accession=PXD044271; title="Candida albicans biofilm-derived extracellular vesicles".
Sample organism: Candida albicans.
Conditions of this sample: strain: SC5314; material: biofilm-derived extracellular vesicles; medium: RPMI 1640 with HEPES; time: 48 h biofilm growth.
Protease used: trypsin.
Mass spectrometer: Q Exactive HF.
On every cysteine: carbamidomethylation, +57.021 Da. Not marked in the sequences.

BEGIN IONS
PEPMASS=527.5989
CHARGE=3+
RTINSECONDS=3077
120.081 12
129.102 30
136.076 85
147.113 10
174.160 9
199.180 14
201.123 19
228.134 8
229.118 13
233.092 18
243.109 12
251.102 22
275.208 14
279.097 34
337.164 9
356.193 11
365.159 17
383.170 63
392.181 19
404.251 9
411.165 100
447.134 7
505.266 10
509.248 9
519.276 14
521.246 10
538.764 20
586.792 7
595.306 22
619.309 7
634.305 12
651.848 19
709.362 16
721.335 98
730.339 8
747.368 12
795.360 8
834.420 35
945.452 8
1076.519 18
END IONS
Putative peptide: YDILNQISDDEKK
Conf.: very strong
Next best: none close
Mods: none; Elemental formula: C68H109N17O26; Protein's organism: Candida albicans; Precursor neutral mass: 1579.775 Da; Residues the ladder does not order: none
Assignments: y(1)-H2O+ at 129.102; Y immonium at 136.076; y(1)+ at 147.113; IS internal at 201.123; LN internal at 228.134; DI internal at 229.118; NQ internal at 243.109; a(2)+ at 251.102; y(2)+ at 275.208; b(2)+ at 279.097; LNQ internal at 356.193; b(3)+ at 392.181; y(3)+ at 404.251; SDDE internal at 447.134; b(4)+ at 505.266; y(4)+ at 519.276; y(9)++ at 538.764; y(10)-NH3++ at 586.792; y(10)++ at 595.306; b(5)+ at 619.309; y(5)+ at 634.305; y(11)++ at 651.848; y(12)++ at 709.362; y(6)+ at 721.335; b(6)-NH3+ at 730.339; b(6)+ at 747.368; y(7)+ at 834.420; y(8)-NH3+ at 945.452; y(9)+ at 1076.519